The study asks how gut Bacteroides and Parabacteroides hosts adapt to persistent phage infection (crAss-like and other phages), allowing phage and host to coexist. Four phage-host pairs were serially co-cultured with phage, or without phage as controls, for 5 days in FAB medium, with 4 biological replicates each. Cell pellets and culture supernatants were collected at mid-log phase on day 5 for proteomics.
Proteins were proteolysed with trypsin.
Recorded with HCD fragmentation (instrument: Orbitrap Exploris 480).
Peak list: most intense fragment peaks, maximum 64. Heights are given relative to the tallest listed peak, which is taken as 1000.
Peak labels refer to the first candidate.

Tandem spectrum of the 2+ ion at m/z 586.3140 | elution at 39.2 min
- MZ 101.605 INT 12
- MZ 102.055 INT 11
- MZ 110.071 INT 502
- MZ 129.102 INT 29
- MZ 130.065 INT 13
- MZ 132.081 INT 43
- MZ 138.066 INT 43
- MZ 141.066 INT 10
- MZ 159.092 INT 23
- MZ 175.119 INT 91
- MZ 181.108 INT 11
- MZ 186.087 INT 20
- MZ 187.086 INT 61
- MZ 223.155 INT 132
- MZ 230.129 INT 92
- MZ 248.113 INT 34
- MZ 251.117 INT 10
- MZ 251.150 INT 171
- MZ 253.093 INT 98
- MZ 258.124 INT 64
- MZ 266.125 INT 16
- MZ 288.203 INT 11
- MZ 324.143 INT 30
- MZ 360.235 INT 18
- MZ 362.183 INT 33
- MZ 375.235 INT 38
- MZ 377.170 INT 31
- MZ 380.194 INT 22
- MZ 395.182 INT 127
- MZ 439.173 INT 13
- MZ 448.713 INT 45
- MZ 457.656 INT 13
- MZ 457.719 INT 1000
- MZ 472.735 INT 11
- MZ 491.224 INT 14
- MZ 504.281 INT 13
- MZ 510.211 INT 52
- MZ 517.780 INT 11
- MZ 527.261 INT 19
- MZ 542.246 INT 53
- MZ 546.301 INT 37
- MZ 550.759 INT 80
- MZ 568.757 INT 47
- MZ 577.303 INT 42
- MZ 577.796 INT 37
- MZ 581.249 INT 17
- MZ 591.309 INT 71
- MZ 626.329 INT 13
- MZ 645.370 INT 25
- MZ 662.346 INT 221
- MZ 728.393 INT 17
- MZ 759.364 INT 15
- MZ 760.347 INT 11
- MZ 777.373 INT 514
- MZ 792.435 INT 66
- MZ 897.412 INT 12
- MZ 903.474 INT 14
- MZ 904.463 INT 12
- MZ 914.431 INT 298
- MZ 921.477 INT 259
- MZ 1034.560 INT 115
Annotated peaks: 175.119 [y1 +R], 360.235 [y3 +GK], 546.301 [y5 +GE], 645.370 [y6 +V], 792.435 [y7 +F], 921.477 [y8 +E], 1034.560 [y9 +L], 517.780 [y9++], 251.150 [b2 +HL], 380.194 [b3 +E], 527.261 [b4 +F], 626.329 [b5 +V], 903.474 [y8-H2O], 362.183 [b3-H2O], 223.155 [a2], 577.303 [precursor-H2O++], 577.796 [precursor-NH3++], 102.055 [imm E], 110.071 [imm H]
Proposed sequence: HLEFVGEGKR
Posterior probability: 99%
Chemical formula: C52H82N16O15
Theoretical neutral mass: 1170.6146 Da
Share of listed intensity explained: 33%
Cleavages seen: 7 of 9
Neutral mass: 1170.613 Da
Order not fixed by the main ion series: G6-E7, G8-K9
Probable co-eluting peptide: AWHDASESIR, charge 2, m/z 586.28; its peaks: 258.124 [b2], 288.203 [y2], 375.235 [y3], 395.182 [b3], 510.211 [b4], 581.249 [b5], 591.309 [y5], 662.346 [y6], 777.373 [y7], 914.431 [y8]